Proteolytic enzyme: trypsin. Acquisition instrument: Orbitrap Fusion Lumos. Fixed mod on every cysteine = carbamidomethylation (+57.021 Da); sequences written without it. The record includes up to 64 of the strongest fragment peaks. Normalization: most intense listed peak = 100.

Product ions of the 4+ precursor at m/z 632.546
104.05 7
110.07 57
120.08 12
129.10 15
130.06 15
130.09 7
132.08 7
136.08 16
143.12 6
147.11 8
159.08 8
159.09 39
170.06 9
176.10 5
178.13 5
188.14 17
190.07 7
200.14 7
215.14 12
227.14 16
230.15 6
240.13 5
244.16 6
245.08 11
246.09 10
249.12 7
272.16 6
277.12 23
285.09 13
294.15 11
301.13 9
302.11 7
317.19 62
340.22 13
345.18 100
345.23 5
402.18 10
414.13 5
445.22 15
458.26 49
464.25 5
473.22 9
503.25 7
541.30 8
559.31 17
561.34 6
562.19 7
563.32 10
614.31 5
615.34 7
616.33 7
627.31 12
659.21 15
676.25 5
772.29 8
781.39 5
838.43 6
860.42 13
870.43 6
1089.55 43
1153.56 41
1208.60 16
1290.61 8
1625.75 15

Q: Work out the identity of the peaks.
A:
104.05 → imm(M)
110.07 → imm(H)
129.10 → y1-H2O
130.09 → y1-NH3
136.08 → imm(Y)
147.11 → y1
159.09 → imm(W)
230.15 → y2-CH4SO
277.12 → y2-NH3
294.15 → y2
302.11 → b2
402.18 → int TYH
464.25 → y4
473.22 → int ATYH
562.19 → b4
563.32 → y5-CH4SO
627.31 → y5
659.21 → b5-NH3
772.29 → b6-NH3
870.43 → y7
1089.55 → y10-CH4SO
1153.56 → y10
1290.61 → y11
1625.75 → y14

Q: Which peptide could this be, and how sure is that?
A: WDEMNILATYHPADKDYGLM(+15.99)K
Match confidence: 0.99

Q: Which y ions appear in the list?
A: y1, y2, y4, y5, y7, y10, y11 and y14.